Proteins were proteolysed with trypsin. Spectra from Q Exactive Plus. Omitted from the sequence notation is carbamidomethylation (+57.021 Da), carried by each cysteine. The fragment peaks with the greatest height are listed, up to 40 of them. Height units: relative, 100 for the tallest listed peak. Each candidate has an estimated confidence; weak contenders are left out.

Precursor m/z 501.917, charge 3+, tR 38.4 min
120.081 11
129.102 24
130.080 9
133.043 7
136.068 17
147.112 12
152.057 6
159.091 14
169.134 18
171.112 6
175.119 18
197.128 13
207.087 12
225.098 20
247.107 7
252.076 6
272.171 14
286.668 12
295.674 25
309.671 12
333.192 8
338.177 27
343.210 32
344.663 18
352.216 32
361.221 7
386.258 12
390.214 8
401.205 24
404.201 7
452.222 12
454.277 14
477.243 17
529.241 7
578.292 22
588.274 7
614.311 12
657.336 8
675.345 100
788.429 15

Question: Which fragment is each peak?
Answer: y1 +K at 147.11, y2 +W at 333.19, y3 +G at 390.21, y4 +S at 477.24, y5 +T at 578.29, y6 +P at 675.35, y6(2+) at 338.18, y7 +L at 788.43, b2 +HS at 225.10, y1-H2O at 129.10, y6-H2O at 657.34, b2-H2O at 207.09, b6-H3PO4(2+) at 309.67, int. PV-CO at 169.13, int. PV at 197.13, int. PTSGW at 529.24, W immonium at 159.09

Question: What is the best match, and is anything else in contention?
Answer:
1) HSS[Phospho]KPVLPTSGWK | 90%
2) HS[Phospho]SKPVLPTSGWK | 10%
The doubt is over which residue is modified.

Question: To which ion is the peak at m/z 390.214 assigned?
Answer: The ion y3 accounts for m/z 390.214: the last 3 residues (GWK), charge 1+.

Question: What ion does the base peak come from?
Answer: The peak at m/z 675.345 is the ion y6, which here means the last 6 residues (PTSGWK), charge 1+.

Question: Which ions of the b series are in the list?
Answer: b2.